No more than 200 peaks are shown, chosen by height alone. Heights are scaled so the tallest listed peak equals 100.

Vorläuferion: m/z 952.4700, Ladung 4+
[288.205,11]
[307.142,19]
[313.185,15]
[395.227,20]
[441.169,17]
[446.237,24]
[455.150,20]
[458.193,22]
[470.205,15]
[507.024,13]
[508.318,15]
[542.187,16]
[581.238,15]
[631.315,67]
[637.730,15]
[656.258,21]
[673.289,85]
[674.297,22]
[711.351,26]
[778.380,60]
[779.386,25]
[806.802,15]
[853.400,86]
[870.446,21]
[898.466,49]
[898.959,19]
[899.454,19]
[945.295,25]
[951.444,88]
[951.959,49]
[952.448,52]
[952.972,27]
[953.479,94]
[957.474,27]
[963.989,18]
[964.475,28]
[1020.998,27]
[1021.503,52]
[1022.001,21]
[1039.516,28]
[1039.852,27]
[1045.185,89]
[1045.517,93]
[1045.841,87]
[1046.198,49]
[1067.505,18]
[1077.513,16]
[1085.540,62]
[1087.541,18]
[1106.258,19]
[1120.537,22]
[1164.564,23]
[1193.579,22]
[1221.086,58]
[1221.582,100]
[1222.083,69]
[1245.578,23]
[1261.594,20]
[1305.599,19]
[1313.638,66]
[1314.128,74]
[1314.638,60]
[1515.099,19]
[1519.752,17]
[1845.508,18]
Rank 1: SQASGNQPPSILGQGGSAQNMGPRPGAPSQGLFGQPSSR isolated at M+1
Confidence: probable, 85%
Modified residues: none | Monoisotopic mass: 3804.8350 Da | Backbone bonds with an ion: 11 of 38 | Protein match: Nuclear receptor coactivator 5 (NCOA5, Q9HCD5) | Residues: 477-515 | Observed mass: 3805.851 Da (M+1 peak) | Residues the ladder does not order: S1-Q7, P8-I11, G13-Q14, G15-S17, A18-Q19, G22-L32, G34-Q35, P36-R39
Annotation: 1221.582 -> y25(2+) 13C, 1045.517 -> y32(3+) 13C, 1045.185 -> y32(3+), 673.289 -> b7, 1222.083 -> y25(2+) 13C2, 631.315 -> y6, 1313.638 -> y27(2+), 778.380 -> y7, 1221.086 -> y25(2+), 1021.503 -> y20(2+) 13C, 898.466 -> y18(2+), 1039.516 -> a11, 1020.998 -> y20(2+), 779.386 -> y7 13C, 446.237 -> y4, 1120.537 -> y22(2+), 674.297 -> b7 13C, 656.258 -> b7-NH3, 1022.001 -> y20(2+) 13C2, 395.227 -> internal PPSI, 963.989 -> y19(2+), 1067.505 -> b11

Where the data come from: The sample is from Homo sapiens. Recorded for this sample: material: cultured cells; fraction: HILIC fraction 14. The proteins had been digested by trypsin. Fragmented using HCD.